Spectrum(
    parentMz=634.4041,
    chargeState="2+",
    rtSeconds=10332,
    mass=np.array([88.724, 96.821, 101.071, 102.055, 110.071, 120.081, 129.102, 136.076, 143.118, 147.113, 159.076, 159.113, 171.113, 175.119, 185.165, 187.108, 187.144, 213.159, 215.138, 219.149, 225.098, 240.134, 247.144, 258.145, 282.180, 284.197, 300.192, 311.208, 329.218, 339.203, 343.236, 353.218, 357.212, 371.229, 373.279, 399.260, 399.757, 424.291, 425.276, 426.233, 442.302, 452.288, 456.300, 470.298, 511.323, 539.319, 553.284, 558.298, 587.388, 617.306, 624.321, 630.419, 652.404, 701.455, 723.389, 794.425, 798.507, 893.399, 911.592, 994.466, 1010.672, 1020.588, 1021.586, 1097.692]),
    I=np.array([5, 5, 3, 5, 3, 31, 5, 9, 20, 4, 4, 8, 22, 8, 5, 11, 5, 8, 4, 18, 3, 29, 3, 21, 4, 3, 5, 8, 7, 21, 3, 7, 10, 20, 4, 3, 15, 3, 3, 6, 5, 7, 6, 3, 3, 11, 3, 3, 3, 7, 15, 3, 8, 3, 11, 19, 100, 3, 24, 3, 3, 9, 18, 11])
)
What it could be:
1) VASVLPASGLLLK | 0.99
Matched intensity: 63% | Backbone bonds with an ion: 8 of 12 | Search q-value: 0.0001 | Measured neutral mass: 1266.794 Da
Matched peaks: y8 798.507 | b3-H2O 240.134 | y9 911.592 | b2 171.113 | b4-H2O 339.203 | b3 258.145 | a2 143.118 | int. ASVL 371.229 | y8^2+ 399.757 | int. PASGLL 539.319 | y11 1097.692 | int. SV 187.108 | b4 357.212 | int. VL 213.159 | int. SV-CO 159.113 | b5-H2O 452.288 | a4 329.218 | y9^2+ 456.300 | int. PASGL 426.233 | int. VL-CO 185.165 | a5 442.302 | int. SVL 300.192 | y1-H2O 129.102 | y1 147.113 | y3 373.279 | int. LPA 282.180 | int. AS 159.076 | b5 470.298 | y7 701.455 | int. GLL 284.197 | y6 630.419

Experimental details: Conditions of this sample: organism: Synechococcus; treatment: uninfected. Protease: trypsin. Peptides were fragmented with HCD and the spectra were recorded on Q Exactive.